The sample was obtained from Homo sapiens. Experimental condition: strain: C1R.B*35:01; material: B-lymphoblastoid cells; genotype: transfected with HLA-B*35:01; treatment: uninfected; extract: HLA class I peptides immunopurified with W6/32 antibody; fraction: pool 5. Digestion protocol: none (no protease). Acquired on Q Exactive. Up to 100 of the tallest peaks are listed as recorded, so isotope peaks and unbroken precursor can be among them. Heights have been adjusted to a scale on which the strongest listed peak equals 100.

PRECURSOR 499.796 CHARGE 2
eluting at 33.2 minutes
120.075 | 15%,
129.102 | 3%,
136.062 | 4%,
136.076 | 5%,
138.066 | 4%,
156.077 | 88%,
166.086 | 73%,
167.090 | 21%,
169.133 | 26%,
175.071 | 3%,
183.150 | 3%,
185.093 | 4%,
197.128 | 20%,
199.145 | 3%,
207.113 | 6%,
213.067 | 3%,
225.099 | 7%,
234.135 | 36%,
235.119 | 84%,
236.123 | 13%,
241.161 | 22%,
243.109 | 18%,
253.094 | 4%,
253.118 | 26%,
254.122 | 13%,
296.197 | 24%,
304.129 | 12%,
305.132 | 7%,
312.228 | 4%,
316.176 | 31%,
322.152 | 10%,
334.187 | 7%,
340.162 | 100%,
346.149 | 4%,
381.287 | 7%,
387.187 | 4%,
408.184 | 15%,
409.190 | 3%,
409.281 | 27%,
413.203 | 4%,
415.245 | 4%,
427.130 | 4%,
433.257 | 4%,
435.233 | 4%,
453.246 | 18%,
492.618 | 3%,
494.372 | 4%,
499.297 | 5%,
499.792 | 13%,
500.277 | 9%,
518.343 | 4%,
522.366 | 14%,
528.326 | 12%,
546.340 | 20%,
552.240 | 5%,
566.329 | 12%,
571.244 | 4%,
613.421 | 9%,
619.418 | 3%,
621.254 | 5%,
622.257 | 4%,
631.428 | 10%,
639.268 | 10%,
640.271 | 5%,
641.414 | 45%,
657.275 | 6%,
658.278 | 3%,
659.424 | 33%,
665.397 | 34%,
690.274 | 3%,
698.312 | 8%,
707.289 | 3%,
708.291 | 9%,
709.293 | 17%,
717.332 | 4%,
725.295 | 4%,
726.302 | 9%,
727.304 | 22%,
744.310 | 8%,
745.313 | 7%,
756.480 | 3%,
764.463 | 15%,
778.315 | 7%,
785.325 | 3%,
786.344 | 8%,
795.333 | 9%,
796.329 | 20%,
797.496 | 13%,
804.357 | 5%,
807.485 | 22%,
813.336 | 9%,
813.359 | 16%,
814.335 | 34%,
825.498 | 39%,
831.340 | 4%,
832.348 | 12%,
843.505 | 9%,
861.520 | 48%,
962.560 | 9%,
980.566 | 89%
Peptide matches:
1) HPVVLLPSH (confident, 99%)
Mods: none
Calculated monoisotopic mass: 997.5709 Da
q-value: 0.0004
Protein: Dihydroxyacetone phosphate acyltransferase (GNPAT, O15228)
Protein positions: 154-162
Observed mass: 997.577 Da
Fragment annotation:
ion	m/z
y1	156.077
y2	243.109
y3	340.162
y4	453.246
y5	566.329
y6	665.397
y7	764.463
y8	861.520
b2	235.119
b3	334.187
b4	433.257
b5	546.340
b6	659.424
b7	756.480
b8	843.505
y1-H2O	138.066
y2-H2O	225.099
y3-H2O	322.152
y4-H2O	435.233
b3-H2O	316.176
b4-H2O	415.245
b5-H2O	528.326
b6-H2O	641.414
b8-H2O	825.498
a5	518.343
a6	631.428
precursor²⁺	499.792
int. PV-CO	169.133
int. PS	185.093
int. PV	197.128
int. VV	199.145
int. PVV	296.197
int. VVL	312.228
int. PVVL	409.281
int. PVVLL	522.366
int. PVVLLP	619.418
b2 13C	236.123